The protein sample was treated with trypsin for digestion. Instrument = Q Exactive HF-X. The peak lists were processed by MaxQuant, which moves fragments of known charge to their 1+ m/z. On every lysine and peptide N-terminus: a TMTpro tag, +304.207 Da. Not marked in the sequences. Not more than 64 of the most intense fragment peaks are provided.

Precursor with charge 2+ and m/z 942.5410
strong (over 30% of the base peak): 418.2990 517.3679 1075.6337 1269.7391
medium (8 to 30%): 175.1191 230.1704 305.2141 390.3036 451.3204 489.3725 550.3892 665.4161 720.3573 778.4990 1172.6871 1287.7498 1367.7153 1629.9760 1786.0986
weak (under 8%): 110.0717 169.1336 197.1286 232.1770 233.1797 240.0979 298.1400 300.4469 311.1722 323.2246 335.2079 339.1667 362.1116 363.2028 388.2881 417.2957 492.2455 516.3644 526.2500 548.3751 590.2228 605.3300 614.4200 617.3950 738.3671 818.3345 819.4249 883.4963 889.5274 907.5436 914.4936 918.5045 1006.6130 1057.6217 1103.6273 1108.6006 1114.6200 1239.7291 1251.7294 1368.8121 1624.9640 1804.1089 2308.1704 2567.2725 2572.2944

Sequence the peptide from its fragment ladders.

Precursor m/z 942.5410 at 2+ works out to 1883.067 Da neutral mass.

y ions: C-terminus first, starting mass water plus a proton (19.018):
y1 451.3204: +432.3026 = K(+304.21)
y2 550.3892: +99.0688 = V
y3 665.4161: +115.0269 = D
y4 778.4990: +113.0829 = L/I
y5 907.5436: +129.0446 = E
y6 1006.6130: +99.0694 = V
y ion 1367.7153: +361.1023 = an unassigned stretch
Delta mass, final y ion to intact peptide (MH+): 516.36 = possibly L/I + V, after taking off the terminal +304.21

For the b series, read from the N-terminus and start from a proton (1.007):
b1 418.2990: +417.2917 = L/I with the terminal +304.21
b2 517.3679: +99.0689 = V
b3 614.4200: +97.0521 = P

Between the cleavages of b 614.4200 and y 1006.6130, by the precursor mass: 264.05 = an unassigned stretch

So far the sequence reads LVP<gap 264.05>VELDVK, with masses in place of the unread parts. Each L may be isoleucine.

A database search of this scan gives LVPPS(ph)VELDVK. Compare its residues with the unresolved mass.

Gap 264.05 -> PS(ph) (264.051)
Peptide mass: 1883.067 Da (calculated).

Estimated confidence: almost certain
Matched peaks:
* 169.1336 = int. VP-CO
* 197.1286 = int. VP
* 305.2141 = cleaved tag
* 362.1116 = int. PPS(ph)
* 390.3036 = a1
* 418.2990 = b1
* 451.3204 = y1
* 489.3725 = a2
* 517.3679 = b2
* 550.3892 = y2
* 590.2228 = int. PPS(ph)VE
* 614.4200 = b3
* 665.4161 = y3
* 778.4990 = y4
* 889.5274 = y5-H2O
* 907.5436 = y5
* 1006.6130 = y6
* 1075.6337 = y7-H3PO4
* 1172.6871 = y8-H3PO4
* 1269.7391 = y9-H3PO4
* 1367.7153 = y9
* 1368.8121 = y10-H3PO4